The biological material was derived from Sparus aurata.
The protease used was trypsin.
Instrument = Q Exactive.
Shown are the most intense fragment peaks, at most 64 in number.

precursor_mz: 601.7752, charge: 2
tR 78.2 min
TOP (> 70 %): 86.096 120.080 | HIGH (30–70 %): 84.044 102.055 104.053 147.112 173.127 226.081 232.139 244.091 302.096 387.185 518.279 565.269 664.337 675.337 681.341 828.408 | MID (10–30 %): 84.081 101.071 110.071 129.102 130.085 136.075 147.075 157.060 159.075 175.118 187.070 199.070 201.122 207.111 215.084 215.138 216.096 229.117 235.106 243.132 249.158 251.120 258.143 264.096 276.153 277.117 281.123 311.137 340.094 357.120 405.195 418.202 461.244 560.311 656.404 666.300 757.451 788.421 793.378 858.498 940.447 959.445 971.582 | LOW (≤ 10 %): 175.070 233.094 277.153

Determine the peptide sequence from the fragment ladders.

Converting the precursor at m/z 601.7752 (2+) to neutral mass gives 1201.536 Da.

Starting from water plus a proton (19.018), the y series reads from the C-terminus:
y1 147.112: +128.094 = K
y2 276.153: +129.041 = E
y3 405.195: +129.042 = E
y4 518.279: +113.084 = L/I
y5 681.341: +163.062 = Y
y6 828.408: +147.067 = F
y7 959.445: +131.037 = M
Final y -> MH+: 243.10 = possibly D + Q, or E + N, or G + W (order not shown)

Partial sequence: {243.10}MFYLEEK. Leu and Ile weigh the same, so both are written L.

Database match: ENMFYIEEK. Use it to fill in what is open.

243.10 Da is EN, whose residues add up to 243.086.
Whole peptide: calculated 1201.533 Da, measured 1201.536.

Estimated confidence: firm
Identified fragments:
m/z 84.044: imm E-H2O
m/z 84.081: imm K-NH3
m/z 86.096: imm L/I
m/z 102.055: a1
m/z 104.053: imm M
m/z 120.080: imm F
m/z 129.102: y1-H2O
m/z 130.085: y1-NH3
m/z 136.075: imm Y
m/z 147.112: y1
m/z 215.138: int. IE-CO
m/z 216.096: a2
m/z 226.081: b2-H2O
m/z 243.132: int. IE
m/z 244.091: b2
m/z 249.158: int. YI-CO
m/z 258.143: y2-H2O
m/z 276.153: y2
m/z 277.153: int. YI
m/z 311.137: int. FY
m/z 357.120: b3-H2O
m/z 387.185: y3-H2O
m/z 405.195: y3
m/z 518.279: y4
m/z 681.341: y5
m/z 828.408: y6
m/z 959.445: y7
Another precursor seems to contribute: DADLLDVGQTR (2+), giving y1 175.118, b2 187.070, b3 302.096, y4 461.244, y5 560.311, y6 675.337, y7 788.421